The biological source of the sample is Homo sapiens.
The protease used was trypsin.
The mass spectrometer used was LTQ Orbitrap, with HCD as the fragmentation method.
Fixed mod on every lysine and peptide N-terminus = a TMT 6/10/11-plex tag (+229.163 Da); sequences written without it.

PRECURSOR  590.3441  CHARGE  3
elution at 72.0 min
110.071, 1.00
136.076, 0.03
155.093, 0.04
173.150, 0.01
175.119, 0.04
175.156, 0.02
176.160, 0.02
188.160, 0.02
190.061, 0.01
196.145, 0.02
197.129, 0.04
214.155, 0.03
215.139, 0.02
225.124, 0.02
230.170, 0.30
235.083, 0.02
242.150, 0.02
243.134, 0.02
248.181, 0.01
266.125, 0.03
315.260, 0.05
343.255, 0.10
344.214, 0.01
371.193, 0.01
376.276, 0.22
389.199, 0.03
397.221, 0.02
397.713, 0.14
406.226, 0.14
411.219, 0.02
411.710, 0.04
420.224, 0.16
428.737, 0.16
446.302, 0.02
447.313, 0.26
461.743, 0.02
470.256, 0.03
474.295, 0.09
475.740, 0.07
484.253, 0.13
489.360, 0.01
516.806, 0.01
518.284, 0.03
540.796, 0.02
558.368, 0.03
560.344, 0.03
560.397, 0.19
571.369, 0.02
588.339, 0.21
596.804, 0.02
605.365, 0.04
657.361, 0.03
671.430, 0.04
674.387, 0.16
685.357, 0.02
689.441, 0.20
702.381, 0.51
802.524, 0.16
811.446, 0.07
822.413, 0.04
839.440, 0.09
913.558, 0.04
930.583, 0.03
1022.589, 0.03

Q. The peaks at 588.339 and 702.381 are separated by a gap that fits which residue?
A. The gap equals 114.042 and corresponds to asparagine (N), which has a residue mass of 114.043.

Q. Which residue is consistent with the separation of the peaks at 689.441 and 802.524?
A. Taking the difference yields 113.083, in agreement with leucine or isoleucine (L/I), residue mass 113.084.

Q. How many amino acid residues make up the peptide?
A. 11 amino acid residues.

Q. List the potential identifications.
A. LMNNHQLELAK
Conf.: 99%
Other candidates: none found

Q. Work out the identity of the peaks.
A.
110.071,imm. H
214.155,int(QL-CO)
215.139,int(LE-CO)
225.124,int(LE-H2O)
230.170,whole tag
242.150,int(QL)
243.134,int(LE)
266.125,int(HQ)
315.260,a1
343.255,b1
371.193,int(QLE)
376.276,y1
411.219,b5-H2O 2+
411.710,b5-NH3 2+
420.224,b5 2+
446.302,a2
447.313,y2
474.295,b2
475.740,b6-NH3 2+
484.253,b6 2+
540.796,b7 2+
560.344,a3
560.397,y3
588.339,b3
596.804,b8-NH3 2+
671.430,y4-H2O
674.387,a4
685.357,b4-NH3
689.441,y4
702.381,b4
802.524,y5
811.446,a5
822.413,b5-NH3
839.440,b5
913.558,y6-NH3
930.583,y6

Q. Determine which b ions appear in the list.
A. b1, b2, b3, b4, b5, b6 and b7.